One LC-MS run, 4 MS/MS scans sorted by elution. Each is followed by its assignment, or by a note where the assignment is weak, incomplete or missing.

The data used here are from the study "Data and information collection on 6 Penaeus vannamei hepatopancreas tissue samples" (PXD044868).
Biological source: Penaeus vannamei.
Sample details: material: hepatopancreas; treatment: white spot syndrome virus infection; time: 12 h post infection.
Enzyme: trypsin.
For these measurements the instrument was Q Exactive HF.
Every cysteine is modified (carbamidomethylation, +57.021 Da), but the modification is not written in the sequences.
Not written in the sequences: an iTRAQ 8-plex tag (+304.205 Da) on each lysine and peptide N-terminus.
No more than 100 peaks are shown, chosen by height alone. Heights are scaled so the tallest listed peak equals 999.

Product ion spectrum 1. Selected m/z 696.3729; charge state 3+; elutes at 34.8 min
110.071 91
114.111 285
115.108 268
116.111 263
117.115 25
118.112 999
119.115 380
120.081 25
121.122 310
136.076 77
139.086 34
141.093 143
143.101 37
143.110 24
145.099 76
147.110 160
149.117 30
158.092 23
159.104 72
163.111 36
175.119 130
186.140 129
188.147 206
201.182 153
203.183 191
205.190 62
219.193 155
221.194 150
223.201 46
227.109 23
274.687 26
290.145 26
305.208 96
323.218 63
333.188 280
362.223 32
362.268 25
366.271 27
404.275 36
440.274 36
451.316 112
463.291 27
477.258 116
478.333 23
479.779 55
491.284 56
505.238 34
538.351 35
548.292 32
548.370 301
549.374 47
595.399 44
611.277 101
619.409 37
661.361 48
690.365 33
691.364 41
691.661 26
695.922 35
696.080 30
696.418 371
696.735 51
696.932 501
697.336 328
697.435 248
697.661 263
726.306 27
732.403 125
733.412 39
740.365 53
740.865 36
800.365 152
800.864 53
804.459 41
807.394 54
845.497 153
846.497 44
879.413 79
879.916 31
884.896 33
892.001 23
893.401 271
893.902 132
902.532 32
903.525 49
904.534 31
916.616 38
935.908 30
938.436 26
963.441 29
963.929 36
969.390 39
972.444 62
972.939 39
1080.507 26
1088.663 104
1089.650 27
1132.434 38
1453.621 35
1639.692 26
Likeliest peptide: CVGGEMAATSSLAPK - good, 90%
Mods: only the fixed ones | Protein: Large ribosomal subunit protein uL11 (C7M84_022939, A0A3R7NCZ7) | Position in protein: 17-31 | Species: Penaeus vannamei | Neutral mass: 2086.097 Da
Explained peaks: 118.112 -> reporter ion, 119.115 -> reporter ion, 121.122 -> reporter ion, 548.370 -> y2, 114.111 -> reporter ion, 115.108 -> reporter ion, 116.111 -> reporter ion, 451.316 -> y1, 807.394 -> b5, 549.374 -> y2 13C, 619.409 -> y3, 690.365 -> precursor-H2O 3+, 274.687 -> y2 2+, 938.436 -> b6, 1080.507 -> b8, 117.115 -> reporter ion

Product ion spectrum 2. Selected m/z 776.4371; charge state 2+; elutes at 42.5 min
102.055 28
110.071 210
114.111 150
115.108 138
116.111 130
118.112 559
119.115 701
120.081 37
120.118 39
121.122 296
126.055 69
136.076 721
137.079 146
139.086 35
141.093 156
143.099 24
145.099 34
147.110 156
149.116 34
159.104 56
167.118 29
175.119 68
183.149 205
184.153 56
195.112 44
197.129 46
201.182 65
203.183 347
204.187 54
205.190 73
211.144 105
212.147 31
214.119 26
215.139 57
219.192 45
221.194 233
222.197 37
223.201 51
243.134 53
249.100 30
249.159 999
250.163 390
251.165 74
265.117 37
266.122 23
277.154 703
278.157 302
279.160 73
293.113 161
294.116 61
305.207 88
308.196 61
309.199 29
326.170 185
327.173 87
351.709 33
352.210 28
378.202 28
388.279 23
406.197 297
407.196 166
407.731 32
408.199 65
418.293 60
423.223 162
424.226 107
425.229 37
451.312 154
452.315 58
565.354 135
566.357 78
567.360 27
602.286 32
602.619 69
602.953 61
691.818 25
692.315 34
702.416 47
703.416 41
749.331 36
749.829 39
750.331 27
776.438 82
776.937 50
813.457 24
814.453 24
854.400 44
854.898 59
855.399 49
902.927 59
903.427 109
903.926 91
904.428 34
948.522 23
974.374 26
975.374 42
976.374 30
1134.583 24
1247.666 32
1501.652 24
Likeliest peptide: unassigned
Neutral mass: 1550.860 Da

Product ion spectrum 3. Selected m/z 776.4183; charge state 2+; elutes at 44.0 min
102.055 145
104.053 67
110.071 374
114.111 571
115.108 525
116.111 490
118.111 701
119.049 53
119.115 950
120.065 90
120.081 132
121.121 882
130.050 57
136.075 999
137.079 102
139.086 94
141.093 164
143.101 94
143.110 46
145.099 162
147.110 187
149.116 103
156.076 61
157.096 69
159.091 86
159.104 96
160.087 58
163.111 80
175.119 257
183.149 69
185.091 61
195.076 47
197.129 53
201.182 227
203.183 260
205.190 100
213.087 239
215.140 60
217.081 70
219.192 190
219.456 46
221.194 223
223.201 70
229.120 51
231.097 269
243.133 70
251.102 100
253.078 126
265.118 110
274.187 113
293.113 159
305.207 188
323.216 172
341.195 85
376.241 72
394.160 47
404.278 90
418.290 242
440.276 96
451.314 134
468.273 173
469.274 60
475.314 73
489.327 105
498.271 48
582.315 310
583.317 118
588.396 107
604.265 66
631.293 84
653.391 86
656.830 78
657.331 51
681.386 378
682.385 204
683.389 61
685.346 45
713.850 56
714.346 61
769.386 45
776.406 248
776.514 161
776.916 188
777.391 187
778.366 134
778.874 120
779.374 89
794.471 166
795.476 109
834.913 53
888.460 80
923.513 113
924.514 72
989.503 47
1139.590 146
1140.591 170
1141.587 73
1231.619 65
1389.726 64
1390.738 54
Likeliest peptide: unassigned
Neutral mass: 1550.822 Da

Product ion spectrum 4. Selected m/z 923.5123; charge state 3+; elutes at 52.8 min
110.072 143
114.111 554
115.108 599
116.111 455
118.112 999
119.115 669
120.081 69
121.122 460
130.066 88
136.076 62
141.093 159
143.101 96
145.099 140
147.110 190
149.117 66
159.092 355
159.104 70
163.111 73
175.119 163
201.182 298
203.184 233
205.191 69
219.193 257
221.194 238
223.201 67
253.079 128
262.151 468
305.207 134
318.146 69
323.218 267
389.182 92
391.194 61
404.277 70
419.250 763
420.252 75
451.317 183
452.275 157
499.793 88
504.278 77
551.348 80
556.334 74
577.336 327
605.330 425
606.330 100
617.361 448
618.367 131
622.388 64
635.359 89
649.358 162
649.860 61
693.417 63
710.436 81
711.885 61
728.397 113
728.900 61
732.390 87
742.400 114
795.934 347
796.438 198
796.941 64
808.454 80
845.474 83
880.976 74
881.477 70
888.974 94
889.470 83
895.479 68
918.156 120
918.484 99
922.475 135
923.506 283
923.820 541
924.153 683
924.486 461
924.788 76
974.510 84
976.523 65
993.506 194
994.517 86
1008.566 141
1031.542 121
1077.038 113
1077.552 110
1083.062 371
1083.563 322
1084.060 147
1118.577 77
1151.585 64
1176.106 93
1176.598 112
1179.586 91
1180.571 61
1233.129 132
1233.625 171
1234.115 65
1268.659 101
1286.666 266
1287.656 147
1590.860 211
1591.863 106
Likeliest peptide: FVAANSLPLVVDFNHETASK picked at isotope +1 - good, 85%; else none of these - speculative, 15%
Mods: only the fixed ones | Neutral mass: 2767.515 Da (M+1 peak)
Explained peaks: 118.112 -> reporter ion, 119.115 -> reporter ion, 115.108 -> reporter ion, 114.111 -> reporter ion, 121.122 -> reporter ion, 116.111 -> reporter ion, 451.317 -> y1, 452.275 -> b1, 110.072 -> Imm-H, 710.436 -> y4, 551.348 -> b2, 880.976 -> y13 2+, 881.477 -> y13 2+ 13C, 976.523 -> y6, 622.388 -> b3, 693.417 -> b4